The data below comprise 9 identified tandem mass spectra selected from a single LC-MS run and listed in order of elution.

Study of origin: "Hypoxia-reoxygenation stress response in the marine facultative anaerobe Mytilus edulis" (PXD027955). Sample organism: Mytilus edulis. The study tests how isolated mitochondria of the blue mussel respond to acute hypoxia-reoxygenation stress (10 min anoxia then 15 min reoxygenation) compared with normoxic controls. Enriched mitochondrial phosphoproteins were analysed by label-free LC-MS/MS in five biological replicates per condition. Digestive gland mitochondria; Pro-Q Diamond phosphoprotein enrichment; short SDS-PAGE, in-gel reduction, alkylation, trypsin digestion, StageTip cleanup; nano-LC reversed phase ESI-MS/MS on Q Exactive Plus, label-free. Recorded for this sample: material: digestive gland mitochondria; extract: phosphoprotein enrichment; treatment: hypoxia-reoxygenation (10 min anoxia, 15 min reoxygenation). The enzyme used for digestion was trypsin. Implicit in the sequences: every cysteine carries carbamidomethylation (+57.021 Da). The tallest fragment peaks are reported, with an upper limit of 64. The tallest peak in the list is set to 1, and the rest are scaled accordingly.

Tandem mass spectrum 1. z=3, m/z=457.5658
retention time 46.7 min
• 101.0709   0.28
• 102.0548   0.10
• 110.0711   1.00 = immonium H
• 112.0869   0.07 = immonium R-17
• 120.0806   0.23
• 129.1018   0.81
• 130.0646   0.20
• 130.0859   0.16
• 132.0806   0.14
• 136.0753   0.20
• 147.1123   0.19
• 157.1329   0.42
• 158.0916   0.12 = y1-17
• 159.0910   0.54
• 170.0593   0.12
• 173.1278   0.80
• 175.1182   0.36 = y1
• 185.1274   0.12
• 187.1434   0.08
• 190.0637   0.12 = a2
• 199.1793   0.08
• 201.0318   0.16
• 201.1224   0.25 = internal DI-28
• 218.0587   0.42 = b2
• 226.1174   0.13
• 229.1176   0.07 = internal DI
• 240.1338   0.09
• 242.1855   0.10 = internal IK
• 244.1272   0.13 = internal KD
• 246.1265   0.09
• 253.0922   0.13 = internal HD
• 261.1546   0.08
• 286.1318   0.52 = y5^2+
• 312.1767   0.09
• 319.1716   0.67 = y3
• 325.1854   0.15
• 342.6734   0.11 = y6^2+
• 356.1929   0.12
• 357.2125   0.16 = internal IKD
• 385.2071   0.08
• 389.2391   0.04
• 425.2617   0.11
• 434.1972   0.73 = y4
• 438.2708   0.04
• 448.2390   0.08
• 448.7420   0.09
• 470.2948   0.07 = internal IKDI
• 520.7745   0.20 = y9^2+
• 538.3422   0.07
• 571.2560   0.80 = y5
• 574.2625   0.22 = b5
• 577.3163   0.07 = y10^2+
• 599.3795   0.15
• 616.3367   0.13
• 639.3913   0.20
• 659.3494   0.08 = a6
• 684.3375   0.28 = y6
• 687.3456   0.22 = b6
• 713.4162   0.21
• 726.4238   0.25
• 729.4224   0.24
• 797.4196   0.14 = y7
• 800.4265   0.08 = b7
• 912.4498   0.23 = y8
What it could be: {"GCIKDIIHDSGR": 0.99}
Precursor mass error: -1.2 ppm

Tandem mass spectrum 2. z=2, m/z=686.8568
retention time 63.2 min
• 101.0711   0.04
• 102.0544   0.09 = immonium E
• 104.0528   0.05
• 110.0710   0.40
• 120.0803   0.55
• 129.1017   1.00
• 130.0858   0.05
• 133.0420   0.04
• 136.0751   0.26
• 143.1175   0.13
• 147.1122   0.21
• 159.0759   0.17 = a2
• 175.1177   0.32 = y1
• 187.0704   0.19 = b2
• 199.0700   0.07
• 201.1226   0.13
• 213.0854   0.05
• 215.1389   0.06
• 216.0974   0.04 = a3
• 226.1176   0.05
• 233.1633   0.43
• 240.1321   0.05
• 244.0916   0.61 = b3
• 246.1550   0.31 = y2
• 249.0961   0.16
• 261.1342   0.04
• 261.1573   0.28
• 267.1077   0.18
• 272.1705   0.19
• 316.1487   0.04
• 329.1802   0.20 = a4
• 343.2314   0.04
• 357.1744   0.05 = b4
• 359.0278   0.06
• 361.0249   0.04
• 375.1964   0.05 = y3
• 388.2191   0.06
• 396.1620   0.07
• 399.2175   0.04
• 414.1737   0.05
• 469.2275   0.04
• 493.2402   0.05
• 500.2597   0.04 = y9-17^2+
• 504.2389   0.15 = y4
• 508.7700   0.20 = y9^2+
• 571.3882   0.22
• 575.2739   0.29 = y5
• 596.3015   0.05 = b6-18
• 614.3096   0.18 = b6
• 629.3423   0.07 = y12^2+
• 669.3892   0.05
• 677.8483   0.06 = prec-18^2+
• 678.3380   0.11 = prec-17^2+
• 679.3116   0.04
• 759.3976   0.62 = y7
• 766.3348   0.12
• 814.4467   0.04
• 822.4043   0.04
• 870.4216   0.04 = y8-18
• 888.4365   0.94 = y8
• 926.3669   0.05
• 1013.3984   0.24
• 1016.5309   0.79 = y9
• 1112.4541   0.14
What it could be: {"DAGIKEAIAEEAR": 0.99}
Precursor mass error: -0.3 ppm

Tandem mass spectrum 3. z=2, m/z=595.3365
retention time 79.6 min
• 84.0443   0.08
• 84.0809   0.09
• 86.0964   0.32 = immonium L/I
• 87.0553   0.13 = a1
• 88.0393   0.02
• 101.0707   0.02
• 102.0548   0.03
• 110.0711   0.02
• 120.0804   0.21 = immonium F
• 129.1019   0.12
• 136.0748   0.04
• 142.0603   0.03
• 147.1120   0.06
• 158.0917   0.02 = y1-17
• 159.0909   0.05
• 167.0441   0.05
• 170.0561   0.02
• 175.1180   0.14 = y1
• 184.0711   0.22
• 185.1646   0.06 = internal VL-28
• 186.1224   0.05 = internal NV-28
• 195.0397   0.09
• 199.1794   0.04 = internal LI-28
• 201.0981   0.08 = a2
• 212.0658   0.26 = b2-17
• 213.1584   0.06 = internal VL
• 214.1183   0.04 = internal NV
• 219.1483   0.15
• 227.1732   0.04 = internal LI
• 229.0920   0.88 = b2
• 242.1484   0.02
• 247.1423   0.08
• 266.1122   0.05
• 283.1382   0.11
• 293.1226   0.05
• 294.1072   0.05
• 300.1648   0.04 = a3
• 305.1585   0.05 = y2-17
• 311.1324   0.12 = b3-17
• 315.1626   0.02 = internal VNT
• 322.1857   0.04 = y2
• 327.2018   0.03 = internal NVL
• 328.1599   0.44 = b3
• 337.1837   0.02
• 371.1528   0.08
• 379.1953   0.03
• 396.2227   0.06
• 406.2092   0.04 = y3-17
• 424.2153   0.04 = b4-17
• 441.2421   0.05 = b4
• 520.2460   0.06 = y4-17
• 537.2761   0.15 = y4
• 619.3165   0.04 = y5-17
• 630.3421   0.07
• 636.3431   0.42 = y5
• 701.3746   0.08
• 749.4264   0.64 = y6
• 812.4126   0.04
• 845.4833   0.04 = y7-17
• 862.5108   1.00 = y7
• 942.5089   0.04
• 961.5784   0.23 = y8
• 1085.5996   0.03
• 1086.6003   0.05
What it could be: {"NNVLIVNTFR": 0.99}
Precursor mass error: -2.6 ppm

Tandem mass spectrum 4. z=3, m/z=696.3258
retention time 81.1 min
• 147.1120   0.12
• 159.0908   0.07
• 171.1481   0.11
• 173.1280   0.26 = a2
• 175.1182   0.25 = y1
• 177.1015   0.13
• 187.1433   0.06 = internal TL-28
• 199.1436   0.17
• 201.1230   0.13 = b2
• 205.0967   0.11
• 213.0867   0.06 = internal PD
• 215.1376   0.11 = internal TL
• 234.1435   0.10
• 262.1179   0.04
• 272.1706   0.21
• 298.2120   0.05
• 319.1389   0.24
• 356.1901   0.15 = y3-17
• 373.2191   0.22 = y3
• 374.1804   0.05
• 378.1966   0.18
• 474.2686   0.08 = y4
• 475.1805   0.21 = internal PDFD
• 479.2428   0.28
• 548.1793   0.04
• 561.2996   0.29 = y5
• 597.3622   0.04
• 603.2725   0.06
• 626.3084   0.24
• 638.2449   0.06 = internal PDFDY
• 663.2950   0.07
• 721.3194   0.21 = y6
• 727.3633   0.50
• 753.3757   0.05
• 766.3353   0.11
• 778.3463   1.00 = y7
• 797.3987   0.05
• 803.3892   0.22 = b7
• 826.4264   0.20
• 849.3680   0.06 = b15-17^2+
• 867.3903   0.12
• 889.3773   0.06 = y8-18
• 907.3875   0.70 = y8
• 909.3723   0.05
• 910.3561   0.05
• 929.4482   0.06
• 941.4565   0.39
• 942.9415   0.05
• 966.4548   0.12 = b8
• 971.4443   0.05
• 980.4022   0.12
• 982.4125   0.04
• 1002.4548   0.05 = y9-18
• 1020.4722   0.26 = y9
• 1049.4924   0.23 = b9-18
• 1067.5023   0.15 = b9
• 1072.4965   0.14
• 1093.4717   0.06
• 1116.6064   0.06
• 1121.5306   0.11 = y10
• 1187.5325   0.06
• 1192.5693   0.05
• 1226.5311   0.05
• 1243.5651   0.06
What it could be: {"SIKPDFDYTLEGCSTPTR": 0.99}
Precursor mass error: -5.8 ppm

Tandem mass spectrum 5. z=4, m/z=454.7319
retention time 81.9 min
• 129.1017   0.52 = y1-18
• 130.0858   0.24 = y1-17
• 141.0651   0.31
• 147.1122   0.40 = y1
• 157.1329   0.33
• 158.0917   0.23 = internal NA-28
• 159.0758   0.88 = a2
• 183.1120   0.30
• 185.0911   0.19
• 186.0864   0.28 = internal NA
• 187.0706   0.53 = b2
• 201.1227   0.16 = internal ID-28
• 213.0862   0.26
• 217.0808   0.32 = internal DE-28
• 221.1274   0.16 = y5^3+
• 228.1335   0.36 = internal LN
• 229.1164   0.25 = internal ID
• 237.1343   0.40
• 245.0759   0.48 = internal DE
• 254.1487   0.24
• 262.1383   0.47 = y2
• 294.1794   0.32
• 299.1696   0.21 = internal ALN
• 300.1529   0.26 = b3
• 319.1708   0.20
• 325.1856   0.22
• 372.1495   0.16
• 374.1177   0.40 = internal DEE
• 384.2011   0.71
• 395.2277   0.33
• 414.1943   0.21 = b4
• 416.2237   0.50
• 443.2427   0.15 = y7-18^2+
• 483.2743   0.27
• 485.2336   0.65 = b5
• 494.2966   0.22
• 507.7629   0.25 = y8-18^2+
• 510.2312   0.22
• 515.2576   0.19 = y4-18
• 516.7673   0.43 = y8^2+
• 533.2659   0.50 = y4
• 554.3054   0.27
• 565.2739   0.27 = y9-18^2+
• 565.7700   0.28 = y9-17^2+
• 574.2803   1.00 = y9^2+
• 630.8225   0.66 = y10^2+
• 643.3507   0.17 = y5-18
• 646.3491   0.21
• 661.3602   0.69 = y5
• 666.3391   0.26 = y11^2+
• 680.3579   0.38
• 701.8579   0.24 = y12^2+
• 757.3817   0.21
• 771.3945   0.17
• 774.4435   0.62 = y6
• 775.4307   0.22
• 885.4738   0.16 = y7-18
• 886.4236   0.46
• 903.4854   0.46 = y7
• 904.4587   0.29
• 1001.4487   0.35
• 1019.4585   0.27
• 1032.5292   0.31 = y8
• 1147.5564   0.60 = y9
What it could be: {"DALNAAIDEEIKRDDK": 0.99}
Precursor mass error: -1.4 ppm

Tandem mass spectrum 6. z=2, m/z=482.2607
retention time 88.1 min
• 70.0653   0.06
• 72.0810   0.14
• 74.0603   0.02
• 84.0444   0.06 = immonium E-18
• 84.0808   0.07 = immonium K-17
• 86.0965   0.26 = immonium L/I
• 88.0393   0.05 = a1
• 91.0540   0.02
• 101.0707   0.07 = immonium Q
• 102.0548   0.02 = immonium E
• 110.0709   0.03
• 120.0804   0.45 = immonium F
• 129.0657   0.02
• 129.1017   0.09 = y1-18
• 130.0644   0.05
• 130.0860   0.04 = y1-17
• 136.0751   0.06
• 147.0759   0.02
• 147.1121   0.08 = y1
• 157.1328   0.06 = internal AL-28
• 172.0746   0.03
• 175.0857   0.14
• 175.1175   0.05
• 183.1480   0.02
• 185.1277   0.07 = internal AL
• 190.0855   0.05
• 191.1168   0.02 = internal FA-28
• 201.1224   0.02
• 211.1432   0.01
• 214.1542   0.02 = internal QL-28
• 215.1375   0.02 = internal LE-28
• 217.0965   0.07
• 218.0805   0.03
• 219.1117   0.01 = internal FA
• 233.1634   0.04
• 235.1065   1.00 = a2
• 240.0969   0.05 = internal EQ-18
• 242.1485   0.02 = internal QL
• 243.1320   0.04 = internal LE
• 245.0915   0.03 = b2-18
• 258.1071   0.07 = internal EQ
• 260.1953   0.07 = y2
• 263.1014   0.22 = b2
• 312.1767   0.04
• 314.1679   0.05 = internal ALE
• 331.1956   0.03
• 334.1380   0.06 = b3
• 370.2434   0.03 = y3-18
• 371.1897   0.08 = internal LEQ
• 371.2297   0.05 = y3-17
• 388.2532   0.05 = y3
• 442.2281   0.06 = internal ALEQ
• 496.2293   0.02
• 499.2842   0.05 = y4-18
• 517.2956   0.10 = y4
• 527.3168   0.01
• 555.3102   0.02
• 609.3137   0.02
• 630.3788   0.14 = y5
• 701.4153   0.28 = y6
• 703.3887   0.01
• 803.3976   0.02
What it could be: {"DFALEQLK": 0.99}
Precursor mass error: -0.5 ppm

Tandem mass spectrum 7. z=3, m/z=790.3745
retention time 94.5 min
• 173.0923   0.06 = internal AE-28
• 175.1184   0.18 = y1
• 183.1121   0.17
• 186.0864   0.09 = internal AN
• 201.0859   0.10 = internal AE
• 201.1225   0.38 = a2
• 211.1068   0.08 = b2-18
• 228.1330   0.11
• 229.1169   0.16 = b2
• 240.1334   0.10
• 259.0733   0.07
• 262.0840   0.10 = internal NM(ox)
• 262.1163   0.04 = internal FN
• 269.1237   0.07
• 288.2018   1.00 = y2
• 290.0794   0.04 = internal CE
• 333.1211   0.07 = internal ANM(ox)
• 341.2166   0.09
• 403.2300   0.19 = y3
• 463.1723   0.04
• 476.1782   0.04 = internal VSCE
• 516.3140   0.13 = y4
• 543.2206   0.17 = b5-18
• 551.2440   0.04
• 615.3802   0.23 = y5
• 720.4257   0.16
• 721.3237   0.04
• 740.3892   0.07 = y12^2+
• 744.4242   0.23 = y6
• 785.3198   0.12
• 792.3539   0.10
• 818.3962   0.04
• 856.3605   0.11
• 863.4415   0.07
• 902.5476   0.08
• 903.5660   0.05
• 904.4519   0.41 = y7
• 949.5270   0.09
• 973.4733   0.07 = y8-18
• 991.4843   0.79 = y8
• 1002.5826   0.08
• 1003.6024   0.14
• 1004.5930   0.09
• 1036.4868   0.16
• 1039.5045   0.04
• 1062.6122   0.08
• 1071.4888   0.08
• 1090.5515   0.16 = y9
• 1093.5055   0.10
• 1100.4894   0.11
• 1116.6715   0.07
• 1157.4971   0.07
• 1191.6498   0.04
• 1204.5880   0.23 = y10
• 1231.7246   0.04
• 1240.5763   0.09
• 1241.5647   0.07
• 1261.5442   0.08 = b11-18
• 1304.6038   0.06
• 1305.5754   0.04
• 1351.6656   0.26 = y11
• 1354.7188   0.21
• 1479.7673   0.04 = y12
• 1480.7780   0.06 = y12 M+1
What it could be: {"EVANM(ox)AEEKFNVSCEVIDLR": 0.99}
Precursor mass error: -0.9 ppm

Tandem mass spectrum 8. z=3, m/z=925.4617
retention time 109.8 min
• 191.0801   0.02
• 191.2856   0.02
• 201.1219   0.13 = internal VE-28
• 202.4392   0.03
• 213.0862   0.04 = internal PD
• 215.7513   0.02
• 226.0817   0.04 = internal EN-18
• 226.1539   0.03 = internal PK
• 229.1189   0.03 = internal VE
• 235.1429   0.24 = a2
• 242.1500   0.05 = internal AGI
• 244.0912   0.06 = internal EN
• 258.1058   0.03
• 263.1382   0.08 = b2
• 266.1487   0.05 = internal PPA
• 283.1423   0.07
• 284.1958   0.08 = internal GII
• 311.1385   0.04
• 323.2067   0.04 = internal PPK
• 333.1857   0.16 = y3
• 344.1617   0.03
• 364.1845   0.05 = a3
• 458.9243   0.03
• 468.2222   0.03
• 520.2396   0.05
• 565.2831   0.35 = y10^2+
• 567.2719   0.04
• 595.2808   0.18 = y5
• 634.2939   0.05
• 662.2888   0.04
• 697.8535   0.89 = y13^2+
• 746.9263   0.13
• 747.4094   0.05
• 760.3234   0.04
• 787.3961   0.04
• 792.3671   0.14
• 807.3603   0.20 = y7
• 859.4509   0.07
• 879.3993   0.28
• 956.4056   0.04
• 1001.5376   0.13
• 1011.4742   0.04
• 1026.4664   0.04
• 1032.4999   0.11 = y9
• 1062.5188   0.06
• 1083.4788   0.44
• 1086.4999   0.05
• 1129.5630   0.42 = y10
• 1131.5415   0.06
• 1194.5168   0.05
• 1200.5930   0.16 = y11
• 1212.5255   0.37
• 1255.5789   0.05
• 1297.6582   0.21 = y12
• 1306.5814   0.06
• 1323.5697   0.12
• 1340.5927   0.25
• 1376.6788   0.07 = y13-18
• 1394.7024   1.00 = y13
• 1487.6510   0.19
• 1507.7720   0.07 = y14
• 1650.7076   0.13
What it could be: {"YVENEDYAGIIIPPAPPKPDFDASR": 0.90}
Precursor mass error: +1.2 ppm

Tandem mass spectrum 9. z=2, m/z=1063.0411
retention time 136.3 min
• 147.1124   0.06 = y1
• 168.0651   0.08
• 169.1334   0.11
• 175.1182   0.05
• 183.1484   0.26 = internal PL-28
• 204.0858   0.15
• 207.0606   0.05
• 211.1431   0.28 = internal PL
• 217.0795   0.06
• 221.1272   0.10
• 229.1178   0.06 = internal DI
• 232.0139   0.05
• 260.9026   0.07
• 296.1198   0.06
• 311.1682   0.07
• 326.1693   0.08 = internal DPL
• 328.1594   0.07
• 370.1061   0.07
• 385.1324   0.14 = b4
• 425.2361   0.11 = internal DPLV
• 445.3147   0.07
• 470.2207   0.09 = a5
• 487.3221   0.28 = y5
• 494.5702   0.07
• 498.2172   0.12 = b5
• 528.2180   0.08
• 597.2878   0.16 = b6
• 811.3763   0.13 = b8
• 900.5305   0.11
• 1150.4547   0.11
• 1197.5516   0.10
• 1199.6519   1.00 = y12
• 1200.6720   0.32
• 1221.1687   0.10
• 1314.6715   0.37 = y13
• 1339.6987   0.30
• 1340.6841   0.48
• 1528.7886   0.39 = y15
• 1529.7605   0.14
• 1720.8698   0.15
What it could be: {"GDDPLVDVDPSDINSVAGVLK": 0.90}
Precursor mass error: +4.2 ppm